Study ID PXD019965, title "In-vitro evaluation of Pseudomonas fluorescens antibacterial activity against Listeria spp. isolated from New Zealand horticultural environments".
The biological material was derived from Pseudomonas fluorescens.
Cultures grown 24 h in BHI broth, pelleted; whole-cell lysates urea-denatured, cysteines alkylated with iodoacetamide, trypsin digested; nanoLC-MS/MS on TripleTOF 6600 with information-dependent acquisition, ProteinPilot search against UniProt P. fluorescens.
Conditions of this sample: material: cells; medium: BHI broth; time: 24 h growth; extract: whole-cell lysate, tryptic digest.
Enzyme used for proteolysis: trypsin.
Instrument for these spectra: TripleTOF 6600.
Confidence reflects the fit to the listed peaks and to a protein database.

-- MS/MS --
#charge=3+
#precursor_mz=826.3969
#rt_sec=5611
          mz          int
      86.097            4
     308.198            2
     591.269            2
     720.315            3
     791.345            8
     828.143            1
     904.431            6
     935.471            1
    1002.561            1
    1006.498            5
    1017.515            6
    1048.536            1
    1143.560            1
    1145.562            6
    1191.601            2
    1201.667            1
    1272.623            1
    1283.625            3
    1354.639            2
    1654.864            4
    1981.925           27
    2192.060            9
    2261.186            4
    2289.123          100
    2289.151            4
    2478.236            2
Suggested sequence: GMPPIPAMQEAAHELIAEQC(cam)QR
ID confidence: 0.90
Modified residues: carbamidomethylation on C20
Chemical formula: C104H169N31O33S3
Calculated mass: 2476.1661 Da
Intensity explained: 83%
Cleavages seen: 10 of 21
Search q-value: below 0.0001
Precursor neutral mass: 2476.169 Da
Explained peaks: y4 = 591.269, y5 = 720.315, y6 = 791.345, y7 = 904.431, y8 = 1017.515, y10 = 1283.625, y11 = 1354.639, y17 = 1981.925, y19 = 2192.060, y20 = 2289.123, internal PPI = 308.198, imm. L/I = 86.097